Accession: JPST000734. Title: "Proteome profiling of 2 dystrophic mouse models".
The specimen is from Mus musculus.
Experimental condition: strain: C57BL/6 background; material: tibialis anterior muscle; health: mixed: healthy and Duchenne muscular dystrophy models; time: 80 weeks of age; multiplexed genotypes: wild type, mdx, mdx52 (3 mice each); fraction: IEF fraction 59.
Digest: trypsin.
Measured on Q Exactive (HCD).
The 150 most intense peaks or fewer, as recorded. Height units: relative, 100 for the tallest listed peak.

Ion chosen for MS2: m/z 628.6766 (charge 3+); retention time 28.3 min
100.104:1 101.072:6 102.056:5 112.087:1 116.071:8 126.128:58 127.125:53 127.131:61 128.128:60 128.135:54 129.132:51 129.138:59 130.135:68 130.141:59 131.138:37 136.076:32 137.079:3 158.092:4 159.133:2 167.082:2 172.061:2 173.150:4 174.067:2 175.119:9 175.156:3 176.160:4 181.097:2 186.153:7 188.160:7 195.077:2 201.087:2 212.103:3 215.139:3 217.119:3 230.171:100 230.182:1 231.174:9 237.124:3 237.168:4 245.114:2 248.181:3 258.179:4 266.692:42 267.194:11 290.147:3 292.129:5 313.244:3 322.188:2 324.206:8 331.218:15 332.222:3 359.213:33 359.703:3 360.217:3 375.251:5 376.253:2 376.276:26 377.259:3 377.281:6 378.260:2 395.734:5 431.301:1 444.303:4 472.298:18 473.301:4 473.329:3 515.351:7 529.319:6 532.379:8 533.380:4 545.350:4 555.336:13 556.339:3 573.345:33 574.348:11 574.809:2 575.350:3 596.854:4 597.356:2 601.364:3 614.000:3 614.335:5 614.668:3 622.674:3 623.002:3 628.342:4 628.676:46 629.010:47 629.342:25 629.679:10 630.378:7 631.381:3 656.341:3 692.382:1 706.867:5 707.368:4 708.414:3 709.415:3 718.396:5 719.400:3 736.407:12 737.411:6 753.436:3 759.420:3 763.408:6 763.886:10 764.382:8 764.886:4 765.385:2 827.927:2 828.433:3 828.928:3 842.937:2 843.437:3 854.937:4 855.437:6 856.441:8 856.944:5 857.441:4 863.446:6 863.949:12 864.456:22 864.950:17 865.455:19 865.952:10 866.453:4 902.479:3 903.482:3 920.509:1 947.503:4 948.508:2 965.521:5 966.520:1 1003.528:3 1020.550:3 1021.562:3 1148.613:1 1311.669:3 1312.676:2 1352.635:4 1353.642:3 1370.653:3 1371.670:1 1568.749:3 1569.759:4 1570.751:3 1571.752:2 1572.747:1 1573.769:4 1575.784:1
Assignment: [TMT6plex]-ELTYQTEE[Methyl]DRK[TMT6plex] (55%); or [TMT6plex]-ELTYQTE[Methyl]EDRK[TMT6plex] (30%)
Localization is not certain.
Neutral mass: 1883.008 Da
Fragment assignments, assuming the first: 101.072 Q immonium; 102.056 E immonium; 112.087 R-NH3 immonium; 126.128 tag reporter; 127.125 tag reporter; 127.131 tag reporter; 128.128 tag reporter; 128.135 tag reporter; 129.132 tag reporter; 129.138 tag reporter; 130.135 tag reporter; 130.141 tag reporter; 131.138 tag reporter; 136.076 Y immonium; 137.079 Y immonium 13C; 215.139 LT internal; 230.171 intact tag; 231.174 intact tag 13C; 258.179 y2-NH3(2+); 266.692 y2(2+); 267.194 y2(2+) 13C; 292.129 YQ internal; 324.206 y3(2+); 331.218 a1; 332.222 a1 13C; 359.213 b1; 360.217 b1 13C; 376.276 y1; 377.281 y1 13C; 395.734 y4(2+); 444.303 a2; 472.298 b2; 473.301 b2 13C; 515.351 y2-NH3; 532.379 y2; 533.380 y2 13C; 545.350 a3; 555.336 b3-H2O; 556.339 b3-H2O 13C; 573.345 b3; 574.348 b3 13C; 574.809 y7(2+); 575.350 b3 13C2; 622.674 precursor-H2O(3+); 623.002 precursor-H2O(3+) 13C; 628.676 precursor(3+); 629.010 precursor(3+) 13C; 629.342 precursor(3+) 13C2; 629.679 precursor(3+) 13C3; 630.378 y3-NH3; 631.381 y3-NH3 13C; 656.341 y8(2+); 706.867 y9(2+); 707.368 y9(2+) 13C; 708.414 a4; 709.415 a4 13C; 718.396 b4-H2O; 719.400 b4-H2O 13C; 736.407 b4; 737.411 b4 13C; 763.408 y10(2+); 902.479 y5-NH3; 903.482 y5-NH3 13C; 947.503 b6-H2O; 948.508 b6-H2O 13C; 965.521 b6; 966.520 b6 13C; 1003.528 y6-NH3; 1020.550 y6; 1021.562 y6 13C; 1148.613 y7; 1311.669 y8; 1312.676 y8 13C; 1352.635 b9; 1353.642 b9 13C